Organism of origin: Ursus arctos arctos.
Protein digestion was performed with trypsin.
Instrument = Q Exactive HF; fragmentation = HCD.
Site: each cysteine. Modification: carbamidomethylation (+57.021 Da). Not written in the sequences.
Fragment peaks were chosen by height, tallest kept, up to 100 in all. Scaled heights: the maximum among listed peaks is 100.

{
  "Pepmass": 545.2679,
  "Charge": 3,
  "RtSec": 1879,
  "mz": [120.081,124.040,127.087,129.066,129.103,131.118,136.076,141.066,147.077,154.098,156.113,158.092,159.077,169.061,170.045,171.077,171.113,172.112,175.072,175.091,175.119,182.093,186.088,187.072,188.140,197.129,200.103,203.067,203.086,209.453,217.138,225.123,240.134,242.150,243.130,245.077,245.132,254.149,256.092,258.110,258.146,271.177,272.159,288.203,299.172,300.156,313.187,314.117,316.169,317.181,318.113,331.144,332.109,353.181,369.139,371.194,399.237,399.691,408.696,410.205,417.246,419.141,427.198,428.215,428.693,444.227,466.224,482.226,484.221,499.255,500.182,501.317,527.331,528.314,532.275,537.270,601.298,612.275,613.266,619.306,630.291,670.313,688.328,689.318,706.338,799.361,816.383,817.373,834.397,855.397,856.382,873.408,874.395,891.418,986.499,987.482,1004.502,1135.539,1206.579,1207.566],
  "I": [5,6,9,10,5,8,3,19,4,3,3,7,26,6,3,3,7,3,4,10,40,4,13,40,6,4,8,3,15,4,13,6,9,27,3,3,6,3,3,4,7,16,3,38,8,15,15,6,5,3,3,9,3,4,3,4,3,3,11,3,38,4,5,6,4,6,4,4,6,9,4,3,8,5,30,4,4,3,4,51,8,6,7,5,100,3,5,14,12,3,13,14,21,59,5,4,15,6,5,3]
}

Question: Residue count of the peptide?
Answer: It contains 15 residues.

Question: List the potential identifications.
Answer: GELQAMLGQSSDELR (firm)

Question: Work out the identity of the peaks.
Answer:
147.077: SS-CO internal
158.092: y1-NH3+
159.077: a2+
169.061: b2-H2O+
171.113: LG internal
175.072: SS internal
175.091: AM-CO internal
175.119: y1+
186.088: GQ internal
187.072: b2+
200.103: QA internal
203.067: SD internal
203.086: AM internal
217.138: ML-CO internal
242.150: LQ internal
245.077: DE internal
245.132: ML internal
271.177: y2-NH3+
272.159: a3+
288.203: y2+
299.172: LGQ internal
300.156: b3+
313.187: LQA internal
316.169: AML internal
331.144: QAM internal
332.109: SDE internal
353.181: ELQ-H2O internal
371.194: ELQ internal
399.237: y3-H2O+
408.696: y7-H2O++
410.205: b4-H2O+
417.246: y3+
419.141: SSDE internal
428.215: b4+
444.227: LQAM internal
482.226: b5-NH3+
499.255: b5+
532.275: y4+
601.298: y5-H2O+
613.266: b6-NH3+
619.306: y5+
630.291: b6+
688.328: y6-H2O+
689.318: y6-NH3+
706.338: y6+
816.383: y7-H2O+
817.373: y7-NH3+
834.397: y7+
873.408: y8-H2O+
874.395: y8-NH3+
891.418: y8+
986.499: y9-H2O+
987.482: y9-NH3+
1004.502: y9+
1135.539: y10+
1206.579: y11+

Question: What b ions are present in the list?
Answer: b2, b3, b4, b5 and b6.

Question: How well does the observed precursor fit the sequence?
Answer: The mass error is +2.5 ppm, as the calculated m/z is 545.2665.

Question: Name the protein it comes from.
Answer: Apolipoprotein E (APOE, A0A452SDY7, Ursus americanus), residues 144 to 158; number of other genes with the same peptide: 1.

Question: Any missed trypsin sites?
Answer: Zero.